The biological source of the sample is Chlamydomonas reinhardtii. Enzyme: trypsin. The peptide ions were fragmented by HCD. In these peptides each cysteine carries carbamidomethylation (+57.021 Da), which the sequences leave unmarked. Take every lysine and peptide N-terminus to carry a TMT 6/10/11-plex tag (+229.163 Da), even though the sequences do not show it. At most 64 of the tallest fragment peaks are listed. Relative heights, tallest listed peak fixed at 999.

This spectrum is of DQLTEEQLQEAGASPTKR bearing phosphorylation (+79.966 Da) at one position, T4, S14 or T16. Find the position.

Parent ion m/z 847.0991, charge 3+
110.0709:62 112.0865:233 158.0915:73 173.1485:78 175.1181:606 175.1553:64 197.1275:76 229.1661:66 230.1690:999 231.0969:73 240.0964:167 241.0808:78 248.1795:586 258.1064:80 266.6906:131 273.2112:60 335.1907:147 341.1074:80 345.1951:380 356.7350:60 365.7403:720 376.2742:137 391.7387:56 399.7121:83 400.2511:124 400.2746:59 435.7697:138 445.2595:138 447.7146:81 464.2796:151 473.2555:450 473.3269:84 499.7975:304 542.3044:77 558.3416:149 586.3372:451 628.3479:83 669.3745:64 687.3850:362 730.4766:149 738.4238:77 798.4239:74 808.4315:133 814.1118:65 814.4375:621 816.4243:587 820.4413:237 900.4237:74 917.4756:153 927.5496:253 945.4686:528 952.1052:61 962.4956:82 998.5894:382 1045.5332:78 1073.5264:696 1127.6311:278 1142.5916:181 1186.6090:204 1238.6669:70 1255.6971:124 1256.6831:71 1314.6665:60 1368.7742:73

The position is S14, as in DQLTEEQLQEAGAS[+79.9663]PTKR. Compatible with y4++ at 365.7403 and y4+ at 730.4766: S14. Not compatible: T16. b5+ at 816.4243, b6+ at 945.4686 and b7+ at 1073.5264 will fit S14 but will not fit T4.

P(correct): 99%
Annotation: {"112.09": "Imm-R-NH3", "158.09": "y1-NH3+", "175.12": "y1+", "230.17": "intact tag", "231.10": "internal-TE", "240.10": "internal-EQ-H2O", "258.11": "internal-EQ", "266.69": "y2++", "345.20": "b1+", "356.74": "y4-H2O++", "365.74": "y4++", "400.25": "y5-H3PO4++", "435.77": "y6-H3PO4++", "445.26": "a2+", "464.28": "y7-H3PO4++", "473.26": "b2+", "499.80": "y8-H3PO4++", "558.34": "a3+", "586.34": "b3+", "628.35": "y10-H3PO4++", "669.37": "b4-H2O+", "687.39": "b4+", "730.48": "y4+", "814.44": "parent-H3PO4+++", "816.42": "b5+", "917.48": "a6+", "927.55": "y7-H3PO4+", "945.47": "b6+", "998.59": "y8-H3PO4+", "1045.53": "a7+", "1073.53": "b7+", "1127.63": "y9-H3PO4+", "1186.61": "b8+", "1255.70": "y10-H3PO4+", "1314.67": "b9+", "1368.77": "y11-H3PO4+"}